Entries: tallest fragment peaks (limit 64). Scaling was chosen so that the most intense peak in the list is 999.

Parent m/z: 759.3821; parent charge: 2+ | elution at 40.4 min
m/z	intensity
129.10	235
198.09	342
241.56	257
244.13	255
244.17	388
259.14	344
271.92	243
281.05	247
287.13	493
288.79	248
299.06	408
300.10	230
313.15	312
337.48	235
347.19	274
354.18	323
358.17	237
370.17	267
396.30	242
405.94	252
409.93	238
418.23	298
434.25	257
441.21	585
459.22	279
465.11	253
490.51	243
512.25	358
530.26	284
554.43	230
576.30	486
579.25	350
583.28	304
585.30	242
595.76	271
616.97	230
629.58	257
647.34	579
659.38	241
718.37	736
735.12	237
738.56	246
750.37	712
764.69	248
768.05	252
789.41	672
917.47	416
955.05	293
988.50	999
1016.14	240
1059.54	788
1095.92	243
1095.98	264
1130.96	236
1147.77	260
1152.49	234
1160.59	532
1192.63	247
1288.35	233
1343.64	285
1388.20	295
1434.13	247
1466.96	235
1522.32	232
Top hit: ASGAATAAQAAAGTAAEK - 0.99
Mods: none
Chemical formula: C61H104N20O25
Theoretical neutral mass: 1516.7481 Da
Explained intensity: 48%
Bonds covered: 11 of 17
Source protein: SMP-LTD domain-containing protein (CHLRE_01g044600v5, A0A2K3E7M7)
Measured neutral mass: 1516.750 Da
Ion assignments:
* 347.19 = y3 +AEK
* 418.23 = y4 +A
* 576.30 = y6 +GT
* 647.34 = y7 +A
* 718.37 = y8 +A
* 789.41 = y9 +A
* 917.47 = y10 +Q
* 988.50 = y11 +A
* 1059.54 = y12 +A
* 1160.59 = y13 +T
* 287.13 = b4
* 358.17 = b5 +A
* 459.22 = b6 +T
* 530.26 = b7 +A
* 129.10 = y1-H2O
* 198.09 = b3-H2O
* 441.21 = b6-H2O
* 512.25 = b7-H2O
* 583.28 = b8-H2O
* 259.14 = a4
* 750.37 = prec-H2O²⁺
* 244.13 = AAT internal

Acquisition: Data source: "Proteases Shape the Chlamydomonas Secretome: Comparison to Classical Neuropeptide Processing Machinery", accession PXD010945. Taxon: Chlamydomonas reinhardtii. Sample conditions: material: soluble secretome of mating gametes; extract: SDS-PAGE gel slice, tryptic digest. Digestion of the proteins employed trypsin. Data acquired on Orbitrap Fusion.